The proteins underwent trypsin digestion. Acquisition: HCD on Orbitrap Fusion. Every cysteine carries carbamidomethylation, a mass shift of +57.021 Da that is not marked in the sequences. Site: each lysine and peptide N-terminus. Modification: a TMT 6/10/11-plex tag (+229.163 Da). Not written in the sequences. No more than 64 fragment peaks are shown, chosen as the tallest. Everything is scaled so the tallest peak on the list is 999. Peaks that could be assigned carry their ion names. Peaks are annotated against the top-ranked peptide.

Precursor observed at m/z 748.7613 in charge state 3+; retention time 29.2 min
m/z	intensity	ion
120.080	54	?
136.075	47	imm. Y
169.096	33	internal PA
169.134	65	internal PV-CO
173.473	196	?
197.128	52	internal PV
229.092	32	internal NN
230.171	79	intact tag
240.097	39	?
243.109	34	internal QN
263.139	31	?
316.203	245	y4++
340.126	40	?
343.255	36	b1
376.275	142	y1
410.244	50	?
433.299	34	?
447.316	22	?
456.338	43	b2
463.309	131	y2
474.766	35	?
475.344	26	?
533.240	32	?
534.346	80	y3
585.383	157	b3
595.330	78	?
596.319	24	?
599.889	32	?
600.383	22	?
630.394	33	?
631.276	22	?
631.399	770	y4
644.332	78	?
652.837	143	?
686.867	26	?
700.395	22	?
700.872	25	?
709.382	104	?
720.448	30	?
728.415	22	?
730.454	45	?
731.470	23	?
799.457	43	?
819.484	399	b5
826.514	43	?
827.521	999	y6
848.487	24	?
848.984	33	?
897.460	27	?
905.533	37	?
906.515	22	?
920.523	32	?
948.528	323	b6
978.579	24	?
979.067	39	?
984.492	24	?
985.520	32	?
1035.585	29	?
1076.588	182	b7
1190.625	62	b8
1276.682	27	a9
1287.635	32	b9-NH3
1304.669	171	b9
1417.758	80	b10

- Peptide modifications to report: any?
  Nope.

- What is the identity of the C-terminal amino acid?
  Lysine, written K.

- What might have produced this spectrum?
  {"LIEYAEQNNIPVPASK": "99%"}

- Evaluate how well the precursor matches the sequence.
  Calculated m/z: 748.7595; error: +2.4 ppm.

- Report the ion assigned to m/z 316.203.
  The ion y4++ gives the peak at m/z 316.203; it corresponds to the last 4 residues (PASK), charge 2+.

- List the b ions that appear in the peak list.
  b1, b2, b3, b5, b6, b7, b8, b9 and b10.